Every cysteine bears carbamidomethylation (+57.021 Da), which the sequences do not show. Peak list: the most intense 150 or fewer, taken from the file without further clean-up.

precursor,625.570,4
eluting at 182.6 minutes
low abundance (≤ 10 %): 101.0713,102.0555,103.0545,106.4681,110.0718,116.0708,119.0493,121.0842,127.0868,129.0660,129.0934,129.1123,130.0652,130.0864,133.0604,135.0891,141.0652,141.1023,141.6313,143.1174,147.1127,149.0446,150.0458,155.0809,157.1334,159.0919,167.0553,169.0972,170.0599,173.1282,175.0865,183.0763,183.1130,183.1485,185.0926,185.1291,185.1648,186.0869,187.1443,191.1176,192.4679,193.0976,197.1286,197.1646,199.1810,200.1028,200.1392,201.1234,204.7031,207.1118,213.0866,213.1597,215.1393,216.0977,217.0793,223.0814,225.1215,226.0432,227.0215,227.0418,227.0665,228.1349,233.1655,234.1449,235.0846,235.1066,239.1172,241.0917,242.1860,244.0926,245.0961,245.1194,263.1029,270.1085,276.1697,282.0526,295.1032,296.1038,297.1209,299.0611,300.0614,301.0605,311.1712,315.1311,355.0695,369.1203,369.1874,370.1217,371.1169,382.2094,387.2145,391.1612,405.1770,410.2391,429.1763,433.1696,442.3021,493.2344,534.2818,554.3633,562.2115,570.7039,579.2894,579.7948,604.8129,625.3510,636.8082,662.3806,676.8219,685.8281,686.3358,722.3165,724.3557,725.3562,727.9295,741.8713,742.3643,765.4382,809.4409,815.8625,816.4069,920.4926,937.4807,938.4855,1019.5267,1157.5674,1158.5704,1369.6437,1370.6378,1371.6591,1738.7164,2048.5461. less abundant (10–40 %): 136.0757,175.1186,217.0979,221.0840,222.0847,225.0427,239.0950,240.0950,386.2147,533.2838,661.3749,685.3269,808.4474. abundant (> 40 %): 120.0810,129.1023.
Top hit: FDQANLTVKLPDGYEFKFPNR (99%)
PTMs: none
Elemental formula: C116H171N29O33
Matched intensity: 50%
Organism: Homo sapiens
Measured neutral mass: 2498.251 Da
Ion assignments:
mz,ion
175.1186,y1
386.2147,y3
533.2838,y4
661.3749,y5
808.4474,y6
937.4807,y7
1157.5674,y9
579.2894,y9 2+
636.8082,y10 2+
1369.6437,y11
685.3269,y11 2+
741.8713,y12 2+
1019.5267,y17 2+
263.1029,b2
391.1612,b3
369.1874,y3-NH3
676.8219,y11-NH3 2+
235.1066,a2
173.1282,internal TV-CO
183.1130,internal TV-H2O
185.0926,internal PD-CO
186.0869,internal AN
187.1443,internal LT-CO
197.1286,internal LT-H2O
200.1028,internal QA
200.1392,internal NL-CO
201.1234,internal TV
213.0866,internal PD
215.1393,internal LT
216.0977,internal DQ-CO
228.1349,internal NL
242.1860,internal KL
244.0926,internal DQ
270.1085,internal PDG
276.1697,internal FK
315.1311,internal DQA
433.1696,internal PDGY
442.3021,internal LTVK
562.2115,internal PDGYE
101.0713,Imm-Q
102.0555,Imm-E
120.0810,Imm-F
129.1123,Imm-R
136.0757,Imm-Y
121.0842,Imm-F isotope
245.0961,internal DQ isotope
387.2145,y3 isotope
579.7948,y9 2+ isotope
662.3806,y5 isotope
685.8281,y11 2+ isotope
686.3358,y11 2+ 2nd isotope
938.4855,y7 isotope
1158.5704,y9 isotope
1370.6378,y11 isotope

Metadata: Species of origin: Homo sapiens. Experimental condition: material: primary fibroblasts; treatment: interleukin 1-beta; extract: cytoplasmic fraction; method: Q Exactive, data-dependent, label-free. Acquired with HCD fragmentation.